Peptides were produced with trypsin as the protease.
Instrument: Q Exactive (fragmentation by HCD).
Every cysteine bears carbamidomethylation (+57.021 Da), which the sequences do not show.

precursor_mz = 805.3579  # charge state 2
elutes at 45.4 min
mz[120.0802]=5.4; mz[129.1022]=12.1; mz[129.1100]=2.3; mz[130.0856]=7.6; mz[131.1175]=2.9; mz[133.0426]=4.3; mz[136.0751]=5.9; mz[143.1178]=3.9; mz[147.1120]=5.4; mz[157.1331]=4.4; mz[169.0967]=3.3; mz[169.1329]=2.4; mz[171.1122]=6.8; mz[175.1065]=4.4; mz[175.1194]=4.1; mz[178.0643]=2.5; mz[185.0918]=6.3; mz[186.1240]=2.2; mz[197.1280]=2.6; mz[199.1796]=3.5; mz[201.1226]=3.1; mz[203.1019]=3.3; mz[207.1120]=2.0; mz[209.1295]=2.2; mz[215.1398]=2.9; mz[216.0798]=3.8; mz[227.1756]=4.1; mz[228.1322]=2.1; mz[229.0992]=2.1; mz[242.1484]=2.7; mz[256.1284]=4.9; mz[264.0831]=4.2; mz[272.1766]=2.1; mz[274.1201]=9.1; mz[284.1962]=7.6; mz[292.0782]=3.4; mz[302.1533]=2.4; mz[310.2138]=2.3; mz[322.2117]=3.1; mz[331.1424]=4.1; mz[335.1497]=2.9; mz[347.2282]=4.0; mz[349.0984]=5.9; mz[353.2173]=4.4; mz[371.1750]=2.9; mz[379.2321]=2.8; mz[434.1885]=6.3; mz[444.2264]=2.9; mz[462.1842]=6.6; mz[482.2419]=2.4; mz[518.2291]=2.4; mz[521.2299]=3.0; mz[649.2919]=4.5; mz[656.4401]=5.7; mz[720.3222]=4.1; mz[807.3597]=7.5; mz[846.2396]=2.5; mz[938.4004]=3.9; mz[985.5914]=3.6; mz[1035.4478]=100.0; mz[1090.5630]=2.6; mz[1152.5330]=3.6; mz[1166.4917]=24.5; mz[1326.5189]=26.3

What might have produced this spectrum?
GLICMPMSAQWCR
Est. probability: 99%

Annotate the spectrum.
y1	175.1194
y2	335.1497
y3	521.2299
y4	649.2919
y5	720.3222
y6	807.3597
y7	938.4004
y8	1035.4478
y8²⁺	518.2291
y9	1166.4917
y10	1326.5189
b2	171.1122
b3	284.1962
b4	444.2264
a2	143.1178
internal LI-CO	199.1796
internal LI	227.1756
internal MP	229.0992
internal CM-CO	264.0831
internal IC	274.1201
internal CM	292.0782
imm(C(cam))	133.0426

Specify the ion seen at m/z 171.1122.
The peak at m/z 171.1122 is the ion b2, which here means the first 2 residues (GL), charge 1+.

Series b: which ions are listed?
b2, b3 and b4.

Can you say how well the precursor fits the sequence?
The m/z should be 805.3589 in theory, so the error is -1.3 ppm.